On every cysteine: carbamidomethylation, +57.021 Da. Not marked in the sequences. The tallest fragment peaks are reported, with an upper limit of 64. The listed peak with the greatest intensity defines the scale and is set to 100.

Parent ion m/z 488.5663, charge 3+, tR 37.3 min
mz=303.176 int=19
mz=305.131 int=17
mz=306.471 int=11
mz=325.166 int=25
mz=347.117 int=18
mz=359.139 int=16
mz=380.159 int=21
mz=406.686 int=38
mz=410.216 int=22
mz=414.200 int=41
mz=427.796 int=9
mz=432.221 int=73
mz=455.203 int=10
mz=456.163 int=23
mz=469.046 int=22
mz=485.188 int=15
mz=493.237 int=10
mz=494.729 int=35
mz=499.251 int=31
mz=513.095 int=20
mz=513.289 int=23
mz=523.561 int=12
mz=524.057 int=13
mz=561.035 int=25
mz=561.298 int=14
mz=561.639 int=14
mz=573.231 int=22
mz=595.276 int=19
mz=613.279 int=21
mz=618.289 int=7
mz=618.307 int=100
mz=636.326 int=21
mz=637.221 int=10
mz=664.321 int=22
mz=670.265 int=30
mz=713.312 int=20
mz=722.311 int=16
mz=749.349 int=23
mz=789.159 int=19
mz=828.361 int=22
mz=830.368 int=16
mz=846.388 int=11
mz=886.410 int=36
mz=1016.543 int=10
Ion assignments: {"303.176": "y2", "432.221": "y3", "618.307": "y4", "846.388": "b7"}
First choice: QKWANM[+15.9949]AWEQR [0.90]
Modifications: oxidation on M6 | Monoisotopic mass: 1462.6776 Da | Share of listed intensity explained: 20% | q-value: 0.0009 | From protein: L-glutamate gamma-semialdehyde dehydrogenase (SAMN05444388_101152, A0A1M5FX64) | Position in protein: 93-103 | Species: Flavobacterium johnsoniae | Observed mass: 1462.677 Da | Stretches of unproven order: Q1-A7, Q10-R11

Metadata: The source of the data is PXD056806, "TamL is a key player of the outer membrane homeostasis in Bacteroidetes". The origin of the sample is Flavobacterium johnsoniae. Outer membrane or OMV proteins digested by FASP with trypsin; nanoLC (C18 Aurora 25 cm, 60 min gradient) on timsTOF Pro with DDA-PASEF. Experimental condition: medium: CYE medium. The protein sample was treated with trypsin for digestion. Instrument = timsTOF Pro.